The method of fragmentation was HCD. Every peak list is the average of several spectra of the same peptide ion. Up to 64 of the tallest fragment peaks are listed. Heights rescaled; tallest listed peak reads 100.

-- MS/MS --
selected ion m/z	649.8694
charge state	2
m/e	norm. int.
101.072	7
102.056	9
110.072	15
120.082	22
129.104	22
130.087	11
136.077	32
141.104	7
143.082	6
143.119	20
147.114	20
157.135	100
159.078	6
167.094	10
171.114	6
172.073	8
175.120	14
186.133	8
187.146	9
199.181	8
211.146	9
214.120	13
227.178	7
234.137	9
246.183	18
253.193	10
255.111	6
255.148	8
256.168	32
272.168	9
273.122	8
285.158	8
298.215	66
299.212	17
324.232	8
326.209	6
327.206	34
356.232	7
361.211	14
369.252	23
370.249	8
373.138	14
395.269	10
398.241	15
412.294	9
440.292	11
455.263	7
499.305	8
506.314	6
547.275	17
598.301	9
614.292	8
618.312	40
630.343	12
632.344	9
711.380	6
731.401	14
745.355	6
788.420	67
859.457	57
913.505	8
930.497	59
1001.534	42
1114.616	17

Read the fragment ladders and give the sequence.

The precursor appears at m/z 649.8694 with charge 2+; its neutral mass is 1297.724 Da.

y ladder as read from the C-terminus, with water plus a proton (19.018) as the base:
y1 147.114: +128.096 = K
y2 246.183: +99.069 = V
y3 361.211: +115.028 = D
y? 547.275: +186.064 = a gap that could be W, or A + D, or E + G
y? 618.312: +71.037 = A
y? 731.401: +113.089 = L/I
y? 788.420: +57.019 = G
y? 859.457: +71.037 = A
y? 930.497: +71.040 = A
y? 1001.534: +71.037 = A
y? 1114.616: +113.082 = L/I
Going from the last y ion to the whole peptide (MH+): 184.12 = a gap that could be A + L/I

Beginning at a proton (1.007), read the b ions from the N-terminus:
b? 298.215: +297.208 = unidentified residues
b? 369.252: +71.037 = A
b? 440.292: +71.040 = A

Together the steps give [184.12 Da]LAAAGLA[186.064 Da]DVK, with each open stretch written as its mass. L = Leu or Ile.

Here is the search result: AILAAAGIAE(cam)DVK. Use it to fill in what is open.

Gap 184.12 -> AI (184.121)
Gap 186.064 -> E(cam) (186.064)
Total: 1297.724 Da calculated, 1297.724 Da from the precursor.

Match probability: 0.95
Peak labels: y1-H2O (129.104); y1-NH3 (130.087); internal AA (143.082); internal GI-CO (143.119); y1 (147.114); a2 (157.135); internal GI (171.114); internal IL-CO (199.181); internal AAA (214.120); internal IL (227.178); y2 (246.183); internal LAA (256.168); b3 (298.215); internal LAAA (327.206); y3 (361.211); b4 (369.252); b4 iso1 (370.249); internal AE(cam)D (373.138); a5 (412.294); b5 (440.292); y4 (547.275); y5 (618.312); y6 (731.401); y7 (788.420); y8 (859.457); y9 (930.497); y10 (1001.534); y11 (1114.616)